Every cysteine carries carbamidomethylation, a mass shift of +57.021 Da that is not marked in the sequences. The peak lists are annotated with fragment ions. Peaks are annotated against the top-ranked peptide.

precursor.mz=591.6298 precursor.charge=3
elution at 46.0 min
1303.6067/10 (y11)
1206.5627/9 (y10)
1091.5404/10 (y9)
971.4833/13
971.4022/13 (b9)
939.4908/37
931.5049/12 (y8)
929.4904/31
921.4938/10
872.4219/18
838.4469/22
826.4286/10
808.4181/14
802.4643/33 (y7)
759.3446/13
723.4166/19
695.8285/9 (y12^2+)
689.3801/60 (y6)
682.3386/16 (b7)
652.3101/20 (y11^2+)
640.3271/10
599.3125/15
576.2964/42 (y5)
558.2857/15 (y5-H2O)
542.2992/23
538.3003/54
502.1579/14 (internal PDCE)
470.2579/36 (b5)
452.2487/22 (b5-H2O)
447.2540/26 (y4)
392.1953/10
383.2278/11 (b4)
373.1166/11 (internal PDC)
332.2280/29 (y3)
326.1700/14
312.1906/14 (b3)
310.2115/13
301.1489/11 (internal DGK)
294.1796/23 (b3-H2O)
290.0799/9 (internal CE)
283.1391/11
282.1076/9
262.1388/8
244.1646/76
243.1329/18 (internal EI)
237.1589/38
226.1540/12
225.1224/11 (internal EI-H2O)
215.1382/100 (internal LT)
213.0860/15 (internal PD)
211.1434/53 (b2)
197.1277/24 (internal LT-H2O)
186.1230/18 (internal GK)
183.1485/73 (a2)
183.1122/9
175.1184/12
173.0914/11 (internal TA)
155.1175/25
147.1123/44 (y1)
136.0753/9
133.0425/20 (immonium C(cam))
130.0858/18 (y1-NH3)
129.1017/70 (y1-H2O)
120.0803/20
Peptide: PLTASPDCEIIEDGKK
Reliability: near certain, 99%
Molecular formula: C75H125N19O28S; Theoretical neutral mass: 1771.8662 Da; Explained intensity: 63%; Bonds covered: 13 of 15; Taxon: Homo sapiens; Neutral mass: 1771.868 Da; Order not shown by the fragments: P1-L2, G14-K15

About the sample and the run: Sample from Homo sapiens. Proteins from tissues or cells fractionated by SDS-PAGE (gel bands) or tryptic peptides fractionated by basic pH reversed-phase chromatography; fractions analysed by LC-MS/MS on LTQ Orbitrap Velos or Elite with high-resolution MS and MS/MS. Sample conditions: clinical group: histologically normal; time: adult; material: heart; extract: SDS-PAGE gel protein fractionation; method: gel fractionation, LTQ Orbitrap Elite; fraction: 03. Fragmentation = HCD.